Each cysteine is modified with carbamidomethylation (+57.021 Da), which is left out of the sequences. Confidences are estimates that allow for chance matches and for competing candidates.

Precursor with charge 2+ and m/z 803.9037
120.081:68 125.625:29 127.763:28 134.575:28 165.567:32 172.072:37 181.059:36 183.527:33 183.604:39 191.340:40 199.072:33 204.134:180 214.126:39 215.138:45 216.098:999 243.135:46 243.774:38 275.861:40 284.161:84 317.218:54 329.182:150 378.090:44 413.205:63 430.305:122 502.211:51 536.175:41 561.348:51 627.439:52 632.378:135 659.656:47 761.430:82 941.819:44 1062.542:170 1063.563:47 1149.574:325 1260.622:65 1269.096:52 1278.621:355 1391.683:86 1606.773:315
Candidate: TNLESSDVEAMLLGK
Estimated confidence: 0.99
Modified residues: none; Monoisotopic mass: 1605.7920 Da; Mass error: +0.5 ppm; Explained intensity: 69%; Backbone bonds with an ion: 10 of 14; Protein match: Uncharacterized protein LOC113495683 (LOC113495683, A0A7E5VPU8); Residues: 268-282; Species: Trichoplusia ni; Precursor neutral mass: 1605.793 Da
Annotated peaks:
204.13,y(2)
317.22,y(3)
430.31,y(4)
561.35,y(5)
632.38,y(6)
761.43,y(7)
1062.54,y(10)
1149.57,y(11)
1278.62,y(12)
1391.68,y(13)
216.10,b(2)
329.18,b(3)
1260.62,y(12)-H2O
199.07,b(2)-NH3
215.14,internal LE-CO
243.14,internal LE

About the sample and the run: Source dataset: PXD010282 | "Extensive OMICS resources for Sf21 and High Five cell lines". Species listed for the study: Spodoptera frugiperda and Trichoplusia ni. Proteins were subjected to digestion with trypsin. Fragment m/z values are singly charged equivalents where a charge could be assigned, and as recorded otherwise.